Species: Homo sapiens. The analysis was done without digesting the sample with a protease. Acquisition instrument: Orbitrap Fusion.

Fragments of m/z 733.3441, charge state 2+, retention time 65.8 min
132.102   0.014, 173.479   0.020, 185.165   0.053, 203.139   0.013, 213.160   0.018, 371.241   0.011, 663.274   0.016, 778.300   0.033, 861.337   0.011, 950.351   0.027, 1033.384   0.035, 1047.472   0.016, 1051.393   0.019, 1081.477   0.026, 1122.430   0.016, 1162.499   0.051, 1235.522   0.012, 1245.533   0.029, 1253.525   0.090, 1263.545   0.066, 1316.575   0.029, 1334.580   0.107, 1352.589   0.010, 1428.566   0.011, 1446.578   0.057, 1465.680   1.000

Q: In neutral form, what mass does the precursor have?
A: (m/z − 1.00728) × 2 = 1464.674 Da.

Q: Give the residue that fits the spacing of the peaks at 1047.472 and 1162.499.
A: The spacing of 115.027 matches aspartate (D), whose residue mass is 115.027.

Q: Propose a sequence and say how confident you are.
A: LVGDFREDDDTAL [very high]

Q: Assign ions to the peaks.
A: 132.102 (y1), 185.165 (a2), 203.139 (y2), 213.160 (b2), 778.300 (y7), 1047.472 (b9), 1081.477 (y9), 1162.499 (b10), 1235.522 (y11-H2O), 1245.533 (b11-H2O), 1253.525 (y11), 1263.545 (b11), 1316.575 (b12-H2O), 1334.580 (b12), 1352.589 (y12), 1465.680 (parent)